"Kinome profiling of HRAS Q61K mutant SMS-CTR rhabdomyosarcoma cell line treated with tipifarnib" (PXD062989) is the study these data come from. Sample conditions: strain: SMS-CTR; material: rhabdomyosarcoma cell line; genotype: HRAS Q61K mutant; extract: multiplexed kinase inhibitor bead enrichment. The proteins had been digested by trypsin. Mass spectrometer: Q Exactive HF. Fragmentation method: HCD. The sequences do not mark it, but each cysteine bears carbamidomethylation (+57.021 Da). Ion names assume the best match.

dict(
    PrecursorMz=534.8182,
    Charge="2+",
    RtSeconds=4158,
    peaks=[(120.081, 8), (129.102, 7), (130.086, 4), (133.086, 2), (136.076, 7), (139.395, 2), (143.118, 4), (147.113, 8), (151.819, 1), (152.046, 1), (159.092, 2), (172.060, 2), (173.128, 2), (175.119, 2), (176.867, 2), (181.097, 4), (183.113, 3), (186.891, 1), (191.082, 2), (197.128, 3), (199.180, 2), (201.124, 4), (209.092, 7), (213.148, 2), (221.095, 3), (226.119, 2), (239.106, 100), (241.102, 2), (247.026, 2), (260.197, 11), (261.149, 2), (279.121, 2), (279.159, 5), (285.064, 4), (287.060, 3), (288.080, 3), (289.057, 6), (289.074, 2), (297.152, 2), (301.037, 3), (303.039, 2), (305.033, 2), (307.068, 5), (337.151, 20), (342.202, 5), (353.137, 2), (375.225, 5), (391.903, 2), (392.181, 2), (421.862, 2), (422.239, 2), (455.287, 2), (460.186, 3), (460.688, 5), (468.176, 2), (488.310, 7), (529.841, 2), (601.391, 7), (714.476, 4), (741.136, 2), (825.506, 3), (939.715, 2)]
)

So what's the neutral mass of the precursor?
The calculation (m/z − 1.00728) × 2 returns 1067.622 Da.

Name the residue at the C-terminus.
Residue: lysine (K).

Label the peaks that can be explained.
y(1) at 147.113, y(2) at 260.197, y(3) at 375.225, y(4) at 488.310, y(5) at 601.391, y(6) at 714.476, y(1)-H2O at 129.102, y(1)-NH3 at 130.086, y(7)-NH3 at 825.506, b(2)-H2O at 209.092, b(3)-H2O at 337.151, internal LLD at 342.202, internal LLLD at 455.287

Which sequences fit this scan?
EPQLLLDIK - 99%

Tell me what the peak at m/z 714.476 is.
For m/z 714.476, the assignment is y(6): the last 6 residues (LLLDIK), charge 1+.

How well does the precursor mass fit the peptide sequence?
Error in ppm: -0.8 (calculated m/z 534.8186).